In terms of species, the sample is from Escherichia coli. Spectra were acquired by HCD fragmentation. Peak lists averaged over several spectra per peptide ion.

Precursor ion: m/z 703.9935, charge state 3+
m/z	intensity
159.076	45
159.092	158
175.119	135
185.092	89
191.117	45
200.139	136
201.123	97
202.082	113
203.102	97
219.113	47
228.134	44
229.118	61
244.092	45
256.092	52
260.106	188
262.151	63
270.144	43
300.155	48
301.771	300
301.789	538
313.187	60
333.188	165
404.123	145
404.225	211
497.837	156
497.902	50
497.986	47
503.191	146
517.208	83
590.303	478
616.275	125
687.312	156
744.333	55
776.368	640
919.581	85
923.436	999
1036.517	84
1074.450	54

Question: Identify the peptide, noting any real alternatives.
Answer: VC[Carbamidomethyl]QDIAGESNIFADWAASR, probability 0.99

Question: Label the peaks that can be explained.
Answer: 175.119 [y1]; 262.151 [y2]; 333.188 [y3]; 404.225 [y4]; 590.303 [y5]; 776.368 [y7]; 923.436 [y8]; 1036.517 [y9]; 260.106 [b2]; 503.191 [b4]; 616.275 [b5]; 687.312 [b6]; 744.333 [b7]; 1074.450 [b10]; 159.076 [int AS]; 191.117 [int FA-28]; 200.139 [int NI-28]; 201.123 [int DI-28]; 202.082 [int SN]; 219.113 [int FA]; 228.134 [int NI]; 229.118 [int DI]; 244.092 [int QD]; 300.155 [int DIA]; 404.123 [int C[Carbamidomethyl]QD]; 517.208 [int C[Carbamidomethyl]QDI]; 159.092 [immonium W]

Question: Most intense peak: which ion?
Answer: The peak at m/z 923.436 is y8: the last 8 residues (FADWAASR), charge 1+.

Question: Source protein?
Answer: Protein TraH (traH, P15069), residues 173 to 191.

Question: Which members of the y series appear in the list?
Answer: y1, y2, y3, y4, y5, y7, y8 and y9.